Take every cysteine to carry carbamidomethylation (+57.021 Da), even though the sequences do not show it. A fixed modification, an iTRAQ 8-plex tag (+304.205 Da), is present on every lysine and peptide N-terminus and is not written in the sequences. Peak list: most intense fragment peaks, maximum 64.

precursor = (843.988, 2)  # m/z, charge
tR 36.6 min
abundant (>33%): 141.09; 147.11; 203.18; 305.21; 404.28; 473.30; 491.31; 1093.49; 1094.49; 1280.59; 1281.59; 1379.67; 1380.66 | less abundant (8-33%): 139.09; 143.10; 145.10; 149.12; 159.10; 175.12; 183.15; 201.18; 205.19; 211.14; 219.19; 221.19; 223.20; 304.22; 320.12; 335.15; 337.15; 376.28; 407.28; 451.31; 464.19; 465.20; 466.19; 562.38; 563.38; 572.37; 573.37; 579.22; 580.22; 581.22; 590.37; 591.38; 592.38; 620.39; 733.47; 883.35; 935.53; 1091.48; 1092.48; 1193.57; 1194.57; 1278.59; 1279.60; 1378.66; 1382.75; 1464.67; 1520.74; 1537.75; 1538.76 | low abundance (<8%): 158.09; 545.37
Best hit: TTLISDAETK - 30%; RAASSPSGPVGGLAR - 10%; anything else - 60%
The evidence is split between these peptides.
Precursor neutral mass: 1685.961 Da
Fragment matches (first sequence):
620.39 b3
733.47 b4
451.31 y1
935.53 b6

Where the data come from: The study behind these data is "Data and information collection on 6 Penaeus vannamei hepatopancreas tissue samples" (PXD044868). The sample was obtained from Penaeus vannamei. Sample conditions: material: hepatopancreas; treatment: white spot syndrome virus infection; time: 12 h post infection. Digestion protease: trypsin. These spectra were measured on Q Exactive HF.